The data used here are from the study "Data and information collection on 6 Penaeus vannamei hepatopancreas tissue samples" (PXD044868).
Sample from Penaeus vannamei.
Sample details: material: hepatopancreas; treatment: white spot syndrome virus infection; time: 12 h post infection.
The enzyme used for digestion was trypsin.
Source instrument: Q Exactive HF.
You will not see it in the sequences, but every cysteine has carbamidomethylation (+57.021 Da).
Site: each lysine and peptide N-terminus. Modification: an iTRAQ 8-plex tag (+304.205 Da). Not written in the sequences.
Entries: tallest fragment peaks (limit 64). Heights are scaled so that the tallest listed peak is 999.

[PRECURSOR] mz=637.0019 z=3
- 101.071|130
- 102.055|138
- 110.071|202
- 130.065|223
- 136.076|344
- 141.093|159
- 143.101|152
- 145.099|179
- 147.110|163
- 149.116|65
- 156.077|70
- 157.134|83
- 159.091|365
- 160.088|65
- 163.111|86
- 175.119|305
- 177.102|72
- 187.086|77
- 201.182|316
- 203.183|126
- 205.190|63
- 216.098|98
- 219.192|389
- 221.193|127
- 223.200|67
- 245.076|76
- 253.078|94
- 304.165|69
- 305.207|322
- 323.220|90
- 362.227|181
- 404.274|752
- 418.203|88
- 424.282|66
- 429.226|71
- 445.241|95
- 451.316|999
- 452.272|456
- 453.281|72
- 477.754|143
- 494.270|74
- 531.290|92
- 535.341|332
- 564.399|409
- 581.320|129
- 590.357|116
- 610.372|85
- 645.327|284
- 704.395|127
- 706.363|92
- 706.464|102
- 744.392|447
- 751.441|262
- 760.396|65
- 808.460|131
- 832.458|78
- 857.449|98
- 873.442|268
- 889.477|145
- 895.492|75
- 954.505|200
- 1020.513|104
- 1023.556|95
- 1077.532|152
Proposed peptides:
* VWNQGFEVNINER [confident]
PTMs: only the fixed ones | Molecular formula: C78[13C]7H129N24[15N]O25 | Monoisotopic mass: 1907.9797 Da | Explained intensity: 32% | Cleavages seen: 12 of 12 | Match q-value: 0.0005 | Protein match: Dipeptidyl peptidase 1 (C7M84_019188, A0A423SFG7) | Protein positions: 79-91 | Specificity: one end was not made by the enzyme | Order not fixed by the main ion series: none
Annotation: 101.071 (Imm-Q), 102.055 (Imm-E), 159.091 (Imm-W), 175.119 (y1+), 304.165 (y2+), 404.274 (b1+), 418.203 (y3+), 531.290 (y4+), 590.357 (b2+), 645.327 (y5+), 704.395 (b3+), 744.392 (y6+), 832.458 (b4+), 873.442 (y7+), 889.477 (b5+), 1020.513 (y8+), 1077.532 (y9+)